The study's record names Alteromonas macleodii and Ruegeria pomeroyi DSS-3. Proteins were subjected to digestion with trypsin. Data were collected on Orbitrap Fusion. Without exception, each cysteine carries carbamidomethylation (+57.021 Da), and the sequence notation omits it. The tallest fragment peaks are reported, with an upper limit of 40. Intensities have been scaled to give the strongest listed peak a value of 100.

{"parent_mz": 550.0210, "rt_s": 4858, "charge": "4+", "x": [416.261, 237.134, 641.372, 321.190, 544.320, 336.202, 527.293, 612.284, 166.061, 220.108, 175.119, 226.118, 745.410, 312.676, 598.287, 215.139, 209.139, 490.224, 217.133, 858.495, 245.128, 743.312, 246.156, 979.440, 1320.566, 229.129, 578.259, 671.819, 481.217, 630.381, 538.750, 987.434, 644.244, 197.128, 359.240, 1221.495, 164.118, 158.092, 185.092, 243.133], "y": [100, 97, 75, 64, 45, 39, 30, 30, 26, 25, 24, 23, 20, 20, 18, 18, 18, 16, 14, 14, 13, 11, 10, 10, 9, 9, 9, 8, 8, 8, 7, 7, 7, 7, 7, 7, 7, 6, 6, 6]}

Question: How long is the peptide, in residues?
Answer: Number of residues: 20.

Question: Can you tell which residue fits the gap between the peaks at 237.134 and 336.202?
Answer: For a gap of 99.068, the match is valine (V), with residue mass 99.068.

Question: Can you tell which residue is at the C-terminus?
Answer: R, that is, arginine.

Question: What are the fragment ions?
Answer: y1 175.12; y2 246.16; y3 359.24; y4 416.26; y5 544.32; y6 641.37; y6 2+ 321.19; b2 237.13; b3 336.20; b9 979.44; b9 2+ 490.22; b10 2+ 538.75; b11 2+ 612.28; y1-NH3 158.09; y2-NH3 229.13; y5-NH3 527.29; y6-NH3 2+ 312.68; b9-H2O 2+ 481.22; a2 209.14; SP internal 185.09; PF-CO internal 217.13; PQ internal 226.12; PF internal 245.13; PFFAD internal 578.26

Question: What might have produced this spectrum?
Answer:
1. VHVMNSSHSPFFADPQGLAR 99%

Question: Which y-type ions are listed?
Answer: y1, y2, y3, y4, y5 and y6.